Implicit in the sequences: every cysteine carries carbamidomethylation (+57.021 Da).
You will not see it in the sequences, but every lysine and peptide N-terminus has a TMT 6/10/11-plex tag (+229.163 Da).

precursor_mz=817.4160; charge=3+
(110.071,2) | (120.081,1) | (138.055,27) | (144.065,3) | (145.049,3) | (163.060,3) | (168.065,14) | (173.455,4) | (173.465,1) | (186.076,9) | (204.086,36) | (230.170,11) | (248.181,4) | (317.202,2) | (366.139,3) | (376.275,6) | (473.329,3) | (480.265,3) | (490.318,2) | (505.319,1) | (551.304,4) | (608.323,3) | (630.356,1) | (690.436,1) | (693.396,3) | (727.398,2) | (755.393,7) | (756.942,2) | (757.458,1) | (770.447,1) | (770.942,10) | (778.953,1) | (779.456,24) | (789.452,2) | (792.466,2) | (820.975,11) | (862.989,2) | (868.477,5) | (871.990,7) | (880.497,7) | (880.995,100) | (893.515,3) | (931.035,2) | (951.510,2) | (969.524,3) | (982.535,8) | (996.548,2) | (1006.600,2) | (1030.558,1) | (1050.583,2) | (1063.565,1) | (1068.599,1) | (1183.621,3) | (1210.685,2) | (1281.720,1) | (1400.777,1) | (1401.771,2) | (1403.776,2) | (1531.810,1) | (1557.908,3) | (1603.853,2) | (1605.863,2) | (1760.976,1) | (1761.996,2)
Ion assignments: y1 (376.275), y2 (490.318), y4 (690.436), b1 (317.202), b2 (480.265), b3 (551.304), b4 (608.323), b5 (755.393), b6 (868.477), b7 (969.524), b8 (1068.599), b7-H2O (951.510), b8-H2O (1050.583), a5 (727.398), HexNAc fragment (138.055), HexNAc fragment (144.065), HexNAc-2H2O (168.065), HexNAc-H2O (186.076), HexNAc (204.086), HexHexNAc (366.139), Y0(2+) (779.456), Y1(2+) (880.995), Y2(2+) (982.535), Y3(2+) (1063.565), Y0 (1557.908), Y1 (1760.976), Imm-F (120.081), whole tag (230.170)
Match: SYAGFLTVN(+892.32)K, 0.90
Mods: an N-glycan of composition HexNAc2Hex3 on N9; Molecular formula: C101[13C]8H174N16[15N]2O44; Monoisotopic mass: 2449.2140 Da; Explained intensity: 75%; Backbone bonds with an ion: 9 of 9; From protein: Probable serine carboxypeptidase CPVL (CPVL, Q9H3G5); Position in protein: 73-82; Neutral mass: 2449.226 Da; Stretches of unproven order: none

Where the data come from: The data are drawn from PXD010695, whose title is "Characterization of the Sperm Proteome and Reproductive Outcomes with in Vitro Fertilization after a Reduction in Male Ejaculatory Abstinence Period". Material from Homo sapiens was analysed. Experimental condition: material: sperm from semen; clinical group: normal. Proteolytic enzyme: trypsin. These are HCD spectra acquired on Orbitrap Fusion.